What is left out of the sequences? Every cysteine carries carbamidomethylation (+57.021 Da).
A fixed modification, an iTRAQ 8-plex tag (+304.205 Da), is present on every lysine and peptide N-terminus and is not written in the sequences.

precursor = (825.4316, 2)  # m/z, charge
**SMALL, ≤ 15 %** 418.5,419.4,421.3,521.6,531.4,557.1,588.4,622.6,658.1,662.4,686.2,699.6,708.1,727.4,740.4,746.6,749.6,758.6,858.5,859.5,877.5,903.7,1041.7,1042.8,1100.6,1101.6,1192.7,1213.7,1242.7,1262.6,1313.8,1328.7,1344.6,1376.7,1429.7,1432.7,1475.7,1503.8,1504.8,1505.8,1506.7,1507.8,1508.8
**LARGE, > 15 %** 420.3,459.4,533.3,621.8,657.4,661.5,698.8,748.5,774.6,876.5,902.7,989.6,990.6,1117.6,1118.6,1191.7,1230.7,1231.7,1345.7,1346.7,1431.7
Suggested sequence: DLQLQCEANVR (confidence 99%)
Explained intensity: 61%
From protein: STE20-like serine/threonine-protein kinase (Slk, O08815)
Protein positions: 1101-1111
Precursor neutral mass: 1648.849 Da
Stretches of unproven order: none
Explained peaks: {"b_1": 420.3, "b_1 iso1": 421.3, "y_4": 459.4, "b_2": 533.3, "y_5": 588.4, "b_3": 661.5, "b_3 iso1": 662.4, "a_4": 746.6, "y_6": 748.5, "y_6 iso1": 749.6, "b_4": 774.6, "y_7-H2O": 858.5, "y_7": 876.5, "y_7 iso1": 877.5, "b_5": 902.7, "b_5 iso1": 903.7, "y_8": 989.6, "y_8 iso1": 990.6, "y_9-NH3": 1100.6, "y_9-NH3 iso1": 1101.6, "y_9": 1117.6, "y_9 iso1": 1118.6, "b_7": 1191.7, "b_7 iso1": 1192.7, "y_10-NH3": 1213.7, "y_10": 1230.7, "y_10 iso1": 1231.7, "b_8": 1262.6, "b_9": 1376.7, "b_10": 1475.7}

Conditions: The sample comes from Rattus rattus. Sample conditions: material: INS-1E insulinoma cells; strain: INS-1E. The protease used was trypsin. The measurements used LTQ Orbitrap Velos as the mass spectrometer and CID for fragmentation. Low-resolution MS/MS; allow 0.5 m/z on fragment masses.